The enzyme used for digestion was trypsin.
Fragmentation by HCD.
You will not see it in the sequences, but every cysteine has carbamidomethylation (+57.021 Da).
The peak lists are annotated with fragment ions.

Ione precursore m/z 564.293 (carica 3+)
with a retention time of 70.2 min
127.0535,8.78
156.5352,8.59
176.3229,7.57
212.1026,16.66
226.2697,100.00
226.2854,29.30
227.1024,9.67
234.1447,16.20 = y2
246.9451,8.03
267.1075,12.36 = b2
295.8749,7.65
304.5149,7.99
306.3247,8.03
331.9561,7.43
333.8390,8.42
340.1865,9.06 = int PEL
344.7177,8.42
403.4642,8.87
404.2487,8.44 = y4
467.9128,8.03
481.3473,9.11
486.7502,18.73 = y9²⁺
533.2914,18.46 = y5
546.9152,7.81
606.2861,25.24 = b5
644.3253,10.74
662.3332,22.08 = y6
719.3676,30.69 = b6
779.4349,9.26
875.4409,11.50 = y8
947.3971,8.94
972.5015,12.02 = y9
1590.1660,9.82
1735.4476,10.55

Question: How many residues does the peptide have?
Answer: Number of residues: 15.

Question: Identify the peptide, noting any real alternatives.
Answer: {"EHPELLPNVEEGLSK": "firm"}

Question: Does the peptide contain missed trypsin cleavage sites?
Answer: None present.

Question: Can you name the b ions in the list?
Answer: b2, b5 and b6.

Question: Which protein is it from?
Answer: Acyl-coenzyme A oxidase (CHLRE_05g232002v5, A0A2K3DRX6, Chlamydomonas reinhardtii), residues 57 to 71.